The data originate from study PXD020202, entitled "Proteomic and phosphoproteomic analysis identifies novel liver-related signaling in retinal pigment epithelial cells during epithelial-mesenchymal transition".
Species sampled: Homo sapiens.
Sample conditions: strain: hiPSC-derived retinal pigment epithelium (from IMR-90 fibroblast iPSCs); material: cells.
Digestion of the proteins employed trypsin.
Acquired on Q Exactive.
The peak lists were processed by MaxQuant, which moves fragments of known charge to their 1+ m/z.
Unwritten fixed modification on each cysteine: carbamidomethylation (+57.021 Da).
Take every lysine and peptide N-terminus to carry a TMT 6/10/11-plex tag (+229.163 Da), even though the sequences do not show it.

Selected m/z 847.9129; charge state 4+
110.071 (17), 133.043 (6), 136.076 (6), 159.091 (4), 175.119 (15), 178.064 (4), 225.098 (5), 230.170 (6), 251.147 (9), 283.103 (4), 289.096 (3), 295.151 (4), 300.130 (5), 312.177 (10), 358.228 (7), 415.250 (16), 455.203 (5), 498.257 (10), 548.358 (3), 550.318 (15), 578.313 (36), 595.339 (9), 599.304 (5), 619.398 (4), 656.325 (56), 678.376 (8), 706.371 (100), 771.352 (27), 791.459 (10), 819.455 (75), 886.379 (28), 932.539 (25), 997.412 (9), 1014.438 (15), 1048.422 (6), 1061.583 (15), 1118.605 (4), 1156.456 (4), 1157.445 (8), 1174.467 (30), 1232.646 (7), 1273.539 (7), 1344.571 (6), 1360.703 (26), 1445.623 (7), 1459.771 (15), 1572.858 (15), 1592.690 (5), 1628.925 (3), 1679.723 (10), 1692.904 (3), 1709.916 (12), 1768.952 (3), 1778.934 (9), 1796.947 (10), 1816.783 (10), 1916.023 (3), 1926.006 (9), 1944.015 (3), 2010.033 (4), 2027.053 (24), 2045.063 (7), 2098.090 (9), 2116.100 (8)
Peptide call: QGYQLIEGNQVLHSFTAVCQDDGTWHR
Est. probability: 99%
Other possibilities: none close
PTMs: only the fixed ones; Monoisotopic mass: 3387.6258 Da; Precursor error: -1.0 ppm; Share of listed intensity explained: 94%; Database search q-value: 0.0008; Organism: Homo sapiens
Peak annotations:
175.119 y1+
312.177 y2+
498.257 y3+
599.304 y4+
656.325 y5+
771.352 y6+
886.379 y7+
1014.438 y8+
1174.467 y9+
1273.539 y10+
1344.571 y11+
1445.623 y12+
1592.690 y13+
1679.723 y14+
1816.783 y15+
358.228 b1+
415.250 b2+
578.313 b3+
706.371 b4+
819.455 b5+
932.539 b6+
1061.583 b7+
1118.605 b8+
1232.646 b9+
1360.703 b10+
1459.771 b11+
1572.858 b12+
1709.916 b13+
1796.947 b14+
1944.015 b15+
2045.063 b16+
2116.100 b17+
295.151 y2-NH3+
997.412 y8-NH3+
1156.456 y9-H2O+
1157.445 y9-NH3+
1778.934 b14-H2O+
1926.006 b15-H2O+
2027.053 b16-H2O+
2098.090 b17-H2O+
550.318 a3+
678.376 a4+
791.459 a5+
1768.952 a14+
1916.023 a15+
225.098 int(HS)
289.096 int(CQ)
300.130 int(GNQ)
110.071 immonium H
133.043 immonium C(cam)
136.076 immonium Y
159.091 immonium W
230.170 cleaved tag